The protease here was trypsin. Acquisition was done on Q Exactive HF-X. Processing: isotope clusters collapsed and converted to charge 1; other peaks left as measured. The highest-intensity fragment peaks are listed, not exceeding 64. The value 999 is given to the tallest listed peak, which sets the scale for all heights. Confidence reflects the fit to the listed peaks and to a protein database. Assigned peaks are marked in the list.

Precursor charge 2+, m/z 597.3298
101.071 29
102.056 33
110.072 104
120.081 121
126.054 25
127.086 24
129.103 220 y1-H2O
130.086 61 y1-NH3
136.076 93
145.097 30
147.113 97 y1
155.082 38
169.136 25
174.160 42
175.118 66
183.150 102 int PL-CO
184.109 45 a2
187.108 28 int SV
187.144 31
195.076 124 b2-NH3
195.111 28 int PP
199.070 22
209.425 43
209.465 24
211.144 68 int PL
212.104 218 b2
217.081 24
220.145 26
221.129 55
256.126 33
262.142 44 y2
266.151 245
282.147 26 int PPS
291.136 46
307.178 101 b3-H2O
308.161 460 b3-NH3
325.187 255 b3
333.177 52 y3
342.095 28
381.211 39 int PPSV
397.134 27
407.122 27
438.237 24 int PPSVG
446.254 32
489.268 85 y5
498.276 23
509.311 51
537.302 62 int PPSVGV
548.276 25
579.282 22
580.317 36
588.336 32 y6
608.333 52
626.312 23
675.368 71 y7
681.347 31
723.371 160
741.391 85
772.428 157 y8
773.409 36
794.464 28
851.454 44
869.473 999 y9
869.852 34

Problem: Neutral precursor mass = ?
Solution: From (m/z − 1.00728) × 2 we get 1192.645 Da.

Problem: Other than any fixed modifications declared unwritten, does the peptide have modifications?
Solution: No modification to report.

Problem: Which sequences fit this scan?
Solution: NPLPPSVGVADK
Match confidence: confident, 99%